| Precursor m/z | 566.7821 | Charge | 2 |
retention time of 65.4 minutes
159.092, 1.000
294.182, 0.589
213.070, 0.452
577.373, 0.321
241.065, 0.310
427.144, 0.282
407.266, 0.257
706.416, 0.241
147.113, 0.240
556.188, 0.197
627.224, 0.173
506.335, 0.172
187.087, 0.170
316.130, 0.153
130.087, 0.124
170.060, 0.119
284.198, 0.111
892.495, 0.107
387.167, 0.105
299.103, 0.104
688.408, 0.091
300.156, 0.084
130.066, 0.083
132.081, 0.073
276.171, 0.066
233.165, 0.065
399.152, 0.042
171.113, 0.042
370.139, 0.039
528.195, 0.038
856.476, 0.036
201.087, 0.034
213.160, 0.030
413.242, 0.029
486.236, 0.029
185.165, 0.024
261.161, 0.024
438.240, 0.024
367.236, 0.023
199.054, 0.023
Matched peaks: y1 +K (147.11), y2 +F (294.18), y3 +I (407.27), y4 +V (506.34), y5 +A (577.37), y6 +E (706.42), y7 +W (892.50), b2 +C[+39.9949]P (241.07), b3 +W (427.14), b4 +E (556.19), b5 +A (627.22), y1-NH3 (130.09), y2-H2O (276.17), y6-H2O (688.41), y7-NH3(2+) (438.24), a2 (213.07), a3 (399.15), a4 (528.20), internal AV (171.11), internal VI-CO (185.17), internal EA (201.09), internal VI (213.16), internal IF-CO (233.17), internal IF (261.16), internal AVI (284.20), internal EAV (300.16), internal WE (316.13), internal WEA (387.17), internal EAVI (413.24), internal WEAV (486.24), Imm-W (159.09)
Best hit: C[+39.9949]PWEAVIFK (likely)
Measured neutral mass: 1131.550 Da

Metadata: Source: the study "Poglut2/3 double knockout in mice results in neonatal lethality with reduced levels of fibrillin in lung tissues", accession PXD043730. The sample under study is from Mus musculus. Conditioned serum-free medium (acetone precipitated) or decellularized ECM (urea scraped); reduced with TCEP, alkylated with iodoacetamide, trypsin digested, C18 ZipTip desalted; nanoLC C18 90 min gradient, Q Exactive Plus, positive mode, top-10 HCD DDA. enzyme=trypsin. Fragmentation | HCD.